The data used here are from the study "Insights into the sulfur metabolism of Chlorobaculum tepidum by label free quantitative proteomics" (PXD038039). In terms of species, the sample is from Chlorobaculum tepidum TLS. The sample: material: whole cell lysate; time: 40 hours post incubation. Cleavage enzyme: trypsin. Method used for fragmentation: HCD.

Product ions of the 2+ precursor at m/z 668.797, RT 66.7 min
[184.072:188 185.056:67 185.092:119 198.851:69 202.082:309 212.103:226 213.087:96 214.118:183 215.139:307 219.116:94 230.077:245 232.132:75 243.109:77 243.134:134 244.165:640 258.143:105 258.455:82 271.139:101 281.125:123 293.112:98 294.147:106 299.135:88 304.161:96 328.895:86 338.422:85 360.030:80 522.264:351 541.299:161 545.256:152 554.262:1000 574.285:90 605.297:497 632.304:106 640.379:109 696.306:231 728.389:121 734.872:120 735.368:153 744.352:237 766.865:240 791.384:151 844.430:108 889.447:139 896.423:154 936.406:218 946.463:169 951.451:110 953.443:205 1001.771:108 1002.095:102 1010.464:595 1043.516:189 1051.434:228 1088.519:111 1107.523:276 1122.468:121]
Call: NDPGGSLSM[+15.9949]SMPK (prob. 70%) / NDPGGSLSMSM[+15.9949]PK (prob. 30%)
The site of the modification is ambiguous.
Neutral mass: 1335.579 Da
Peak assignments for the first candidate:
[184.072:188(n/a) 185.056:67(n/a) 185.092:119(internal-DP-CO) 198.851:69(n/a) 202.082:309(a2) 212.103:226(internal-PGG) 213.087:96(internal-DP) 214.118:183(n/a) 215.139:307(n/a) 219.116:94(n/a) 230.077:245(b2) 232.132:75(n/a) 243.109:77(n/a) 243.134:134(n/a) 244.165:640(y2) 258.143:105(internal-GSL) 258.455:82(n/a) 271.139:101(n/a) 281.125:123(n/a) 293.112:98(n/a) 294.147:106(n/a) 299.135:88(a3) 304.161:96(n/a) 328.895:86(n/a) 338.422:85(n/a) 360.030:80(n/a) 522.264:351(y11-CH4SO(2+)) 541.299:161(n/a) 545.256:152(y11-H2O(2+)) 554.262:1000(y11(2+)) 574.285:90(n/a) 605.297:497(n/a) 632.304:106(y6-CH4SO) 640.379:109(n/a) 696.306:231(y6) 728.389:121(n/a) 734.872:120(n/a) 735.368:153(n/a) 744.352:237(n/a) 766.865:240(n/a) 791.384:151(y7-H2O) 844.430:108(n/a) 889.447:139(y9-CH4SO) 896.423:154(y8) 936.406:218(n/a) 946.463:169(y10-CH4SO) 951.451:110(n/a) 953.443:205(y9) 1001.771:108(n/a) 1002.095:102(n/a) 1010.464:595(y10) 1043.516:189(y11-CH4SO) 1051.434:228(n/a) 1088.519:111(n/a) 1107.523:276(y11) 1122.468:121(n/a)]